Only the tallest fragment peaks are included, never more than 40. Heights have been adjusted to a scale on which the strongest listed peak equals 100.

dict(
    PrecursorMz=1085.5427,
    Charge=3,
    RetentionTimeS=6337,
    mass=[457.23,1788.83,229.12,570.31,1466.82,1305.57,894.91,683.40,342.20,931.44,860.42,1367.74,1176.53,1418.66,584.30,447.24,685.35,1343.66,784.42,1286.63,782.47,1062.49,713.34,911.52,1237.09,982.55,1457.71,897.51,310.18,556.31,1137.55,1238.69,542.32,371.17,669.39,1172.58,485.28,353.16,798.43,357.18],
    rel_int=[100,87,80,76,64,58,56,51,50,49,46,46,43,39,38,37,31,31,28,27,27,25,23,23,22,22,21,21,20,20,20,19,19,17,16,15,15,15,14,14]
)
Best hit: DLLDLLVEAKQEVPSWLENMAFEHHYK
Assignment confidence: 99%
Runners-up: n/a
Mods: none | Monoisotopic mass: 3253.6118 Da | Error: -1.7 ppm | Bonds covered: 21 of 26 | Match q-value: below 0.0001 | Precursor neutral mass: 3253.606 Da
Peak annotations: 457.23 b4, 1788.83 y14, 229.12 b2, 570.31 b5, 1466.82 b13, 1305.57 y10, 894.91 y14++, 683.40 b6, 342.20 b3, 931.44 y7, 860.42 y6, 1367.74 b12, 1176.53 y9, 1418.66 y11, 584.30 y4, 447.24 y3, 1286.63 y21++, 782.47 b7, 1062.49 y8, 713.34 y5, 911.52 b8, 1237.09 y20++, 982.55 b9, 310.18 y2, 1238.69 b11, 542.32 a5, 371.17 internal-PSW, 1172.58 y19++, 485.28 internal-KQEV, 353.16 internal-PSW-H2O, 357.18 y5++

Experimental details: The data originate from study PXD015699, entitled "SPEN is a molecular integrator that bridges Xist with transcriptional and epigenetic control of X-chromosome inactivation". Biological source: Mus musculus. Conditions of this sample: material: nuclear extract; extract: GFP-trap immunoprecipitate. Digestion was done with trypsin. Fragmentation was carried out by HCD, with Q Exactive HF-X as the instrument.